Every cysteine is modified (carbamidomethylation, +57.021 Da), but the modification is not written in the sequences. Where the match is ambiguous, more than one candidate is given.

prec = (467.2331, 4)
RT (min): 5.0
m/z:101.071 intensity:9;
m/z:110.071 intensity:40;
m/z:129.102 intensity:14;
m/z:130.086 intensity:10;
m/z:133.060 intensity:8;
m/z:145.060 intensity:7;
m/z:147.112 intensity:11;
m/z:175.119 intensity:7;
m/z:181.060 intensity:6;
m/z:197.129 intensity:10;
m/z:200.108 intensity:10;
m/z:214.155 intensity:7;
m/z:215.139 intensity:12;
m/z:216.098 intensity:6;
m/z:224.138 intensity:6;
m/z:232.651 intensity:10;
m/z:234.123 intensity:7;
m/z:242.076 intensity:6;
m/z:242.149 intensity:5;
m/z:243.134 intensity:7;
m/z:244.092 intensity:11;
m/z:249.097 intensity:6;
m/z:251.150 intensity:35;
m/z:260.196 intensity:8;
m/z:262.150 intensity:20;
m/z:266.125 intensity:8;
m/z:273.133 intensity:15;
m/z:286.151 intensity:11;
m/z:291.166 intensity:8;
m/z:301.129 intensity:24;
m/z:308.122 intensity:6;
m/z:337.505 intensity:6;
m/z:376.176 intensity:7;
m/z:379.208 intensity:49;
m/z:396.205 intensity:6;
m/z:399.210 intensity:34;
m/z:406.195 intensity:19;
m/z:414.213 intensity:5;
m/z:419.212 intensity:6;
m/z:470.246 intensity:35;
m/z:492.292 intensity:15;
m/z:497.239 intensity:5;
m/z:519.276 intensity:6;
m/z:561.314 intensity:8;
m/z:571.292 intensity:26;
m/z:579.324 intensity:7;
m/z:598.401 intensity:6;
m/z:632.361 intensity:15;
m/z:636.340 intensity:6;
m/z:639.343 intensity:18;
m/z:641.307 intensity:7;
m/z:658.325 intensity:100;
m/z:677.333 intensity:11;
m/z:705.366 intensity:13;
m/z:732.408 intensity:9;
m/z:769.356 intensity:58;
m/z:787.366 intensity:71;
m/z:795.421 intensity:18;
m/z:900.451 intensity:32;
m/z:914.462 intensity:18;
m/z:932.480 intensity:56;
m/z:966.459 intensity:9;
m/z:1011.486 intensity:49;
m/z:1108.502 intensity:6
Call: LHQLSGSDQLESTAHSR [about even, 60%]; else LHQISGSDQLESTAHSR [less likely, 35%]
Marked peaks, taking the likeliest candidate:
101.07  immonium Q
110.07  immonium H
145.06  internal SG
175.12  y(1)
200.11  y(3)++
214.16  internal QL-CO
215.14  internal LE-CO
216.10  internal DQ-CO
242.15  internal QL
243.13  internal LE
244.09  internal DQ
251.15  b(2)
262.15  y(2)
266.13  internal HQ
286.15  y(5)++
379.21  b(3)
399.21  y(3)
470.25  y(4)
492.29  b(4)
561.31  b(5)-H2O
571.29  y(5)
579.32  b(5)
636.34  b(6)
658.33  y(6)
705.37  b(7)-H2O
769.36  y(7)-H2O
787.37  y(7)
900.45  y(8)
966.46  b(9)
1011.49  y(9)-NH3

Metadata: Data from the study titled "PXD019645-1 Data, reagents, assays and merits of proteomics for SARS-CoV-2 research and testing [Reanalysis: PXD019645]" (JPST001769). Protein digestion was performed with trypsin. Instrument = Orbitrap Fusion Lumos.